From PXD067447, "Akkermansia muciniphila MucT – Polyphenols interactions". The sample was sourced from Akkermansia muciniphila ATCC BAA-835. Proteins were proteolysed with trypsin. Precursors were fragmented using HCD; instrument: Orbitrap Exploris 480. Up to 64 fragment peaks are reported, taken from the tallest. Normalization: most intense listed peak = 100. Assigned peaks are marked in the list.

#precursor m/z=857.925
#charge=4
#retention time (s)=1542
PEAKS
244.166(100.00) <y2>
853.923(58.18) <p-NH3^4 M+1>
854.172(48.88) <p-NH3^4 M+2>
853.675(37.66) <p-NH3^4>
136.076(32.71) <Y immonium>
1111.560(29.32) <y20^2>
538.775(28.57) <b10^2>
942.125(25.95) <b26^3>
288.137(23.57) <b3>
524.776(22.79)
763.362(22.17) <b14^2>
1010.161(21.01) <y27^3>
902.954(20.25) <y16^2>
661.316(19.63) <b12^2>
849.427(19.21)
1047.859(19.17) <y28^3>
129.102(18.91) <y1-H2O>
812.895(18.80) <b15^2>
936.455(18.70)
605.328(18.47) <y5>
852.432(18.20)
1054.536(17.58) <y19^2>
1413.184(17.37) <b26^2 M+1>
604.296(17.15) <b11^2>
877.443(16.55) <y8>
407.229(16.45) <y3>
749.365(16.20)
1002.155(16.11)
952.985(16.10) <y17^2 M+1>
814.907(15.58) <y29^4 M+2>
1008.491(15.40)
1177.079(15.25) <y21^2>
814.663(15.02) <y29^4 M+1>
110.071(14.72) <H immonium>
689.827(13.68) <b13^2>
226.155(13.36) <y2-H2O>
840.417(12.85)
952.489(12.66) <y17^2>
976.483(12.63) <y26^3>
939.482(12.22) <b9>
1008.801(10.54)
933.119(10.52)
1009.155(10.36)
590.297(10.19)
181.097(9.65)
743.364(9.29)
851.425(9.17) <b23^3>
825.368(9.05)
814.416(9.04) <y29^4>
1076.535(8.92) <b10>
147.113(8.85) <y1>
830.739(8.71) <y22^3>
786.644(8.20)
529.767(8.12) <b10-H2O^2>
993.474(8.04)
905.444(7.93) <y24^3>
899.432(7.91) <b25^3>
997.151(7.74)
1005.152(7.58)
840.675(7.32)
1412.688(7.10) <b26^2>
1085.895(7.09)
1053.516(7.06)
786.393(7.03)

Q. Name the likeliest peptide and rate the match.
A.
1. ACILTGRHSHMNGFVFNGQRPLDGSQPTYPK | high, 99%